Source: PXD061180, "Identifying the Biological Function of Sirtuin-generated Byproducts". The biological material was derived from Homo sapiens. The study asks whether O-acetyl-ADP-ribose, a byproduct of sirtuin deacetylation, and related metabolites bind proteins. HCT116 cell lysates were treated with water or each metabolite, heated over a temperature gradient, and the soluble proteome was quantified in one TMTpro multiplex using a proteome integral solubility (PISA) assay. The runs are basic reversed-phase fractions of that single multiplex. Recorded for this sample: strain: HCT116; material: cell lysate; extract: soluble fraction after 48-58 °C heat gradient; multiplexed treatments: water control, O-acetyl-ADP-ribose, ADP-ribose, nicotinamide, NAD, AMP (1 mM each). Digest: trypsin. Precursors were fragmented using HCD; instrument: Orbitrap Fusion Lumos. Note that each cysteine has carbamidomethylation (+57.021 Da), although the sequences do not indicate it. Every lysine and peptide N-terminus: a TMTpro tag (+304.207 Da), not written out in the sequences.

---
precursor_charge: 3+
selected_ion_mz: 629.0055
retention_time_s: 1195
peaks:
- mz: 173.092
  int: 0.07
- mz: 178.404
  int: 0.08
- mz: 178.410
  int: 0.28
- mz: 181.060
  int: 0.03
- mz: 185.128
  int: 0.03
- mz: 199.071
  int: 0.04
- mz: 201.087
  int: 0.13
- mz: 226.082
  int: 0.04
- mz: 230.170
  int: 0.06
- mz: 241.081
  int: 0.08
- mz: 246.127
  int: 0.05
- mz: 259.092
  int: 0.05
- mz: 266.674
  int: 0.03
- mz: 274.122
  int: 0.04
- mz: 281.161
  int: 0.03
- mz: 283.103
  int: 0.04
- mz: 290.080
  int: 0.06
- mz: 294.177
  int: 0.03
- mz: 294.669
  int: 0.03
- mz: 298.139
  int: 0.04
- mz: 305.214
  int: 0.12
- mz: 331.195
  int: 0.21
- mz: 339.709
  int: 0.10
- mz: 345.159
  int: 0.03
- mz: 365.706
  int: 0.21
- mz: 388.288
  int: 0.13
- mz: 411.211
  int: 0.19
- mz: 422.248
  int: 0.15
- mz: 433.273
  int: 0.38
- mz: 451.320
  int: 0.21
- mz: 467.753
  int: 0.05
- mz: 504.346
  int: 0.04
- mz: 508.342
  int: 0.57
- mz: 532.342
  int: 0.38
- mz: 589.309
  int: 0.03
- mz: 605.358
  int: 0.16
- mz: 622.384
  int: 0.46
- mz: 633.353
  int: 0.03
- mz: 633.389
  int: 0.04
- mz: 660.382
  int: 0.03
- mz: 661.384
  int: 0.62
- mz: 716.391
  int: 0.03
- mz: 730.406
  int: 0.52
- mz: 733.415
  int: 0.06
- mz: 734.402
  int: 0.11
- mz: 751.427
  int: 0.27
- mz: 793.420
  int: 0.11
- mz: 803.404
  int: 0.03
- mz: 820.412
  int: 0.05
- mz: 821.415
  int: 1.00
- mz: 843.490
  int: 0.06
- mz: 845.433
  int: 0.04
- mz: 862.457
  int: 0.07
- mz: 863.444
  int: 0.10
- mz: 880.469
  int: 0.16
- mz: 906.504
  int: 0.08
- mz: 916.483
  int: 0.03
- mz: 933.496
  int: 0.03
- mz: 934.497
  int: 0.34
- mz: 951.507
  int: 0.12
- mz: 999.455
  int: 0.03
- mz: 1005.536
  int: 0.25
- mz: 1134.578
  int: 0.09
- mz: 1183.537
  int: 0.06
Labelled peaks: y1 +K (451.320), y2 +G (508.342), y3 +N (622.384), y4 +E (751.427), y5 +E (880.469), y6 +A (951.507), b1 +Q (433.273), b2 +V (532.342), b3 +E (661.384), b4 +C (821.415), b5 +L (934.497), b6 +A (1005.536), b7 +E (1134.578), y3-NH3 (605.358), y4-H2O (733.415), y4-NH3 (734.402), y5-H2O (862.457), y5-NH3 (863.444), y6-H2O (933.496), b4-H2O (803.404), b5-H2O (916.483), a2 (504.346), a3 (633.389), a4 (793.420), a5 (906.504), int AE-CO (173.092), int LA (185.128), int AE (201.087), int EE-H2O (241.081), int CL-CO (246.127), int EE (259.092), int CL (274.122), int EC (290.080), int CLA (345.159), cleaved tag (305.214)
Top hit: QVECLAEENGK
Probability: 99%
Mods: only the fixed ones; Elemental formula: C67[13C]14H135N17[15N]4O27S; Theoretical neutral mass: 1883.9908 Da; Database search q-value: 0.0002; Neutral mass: 1883.995 Da; Residues the ladder does not order: none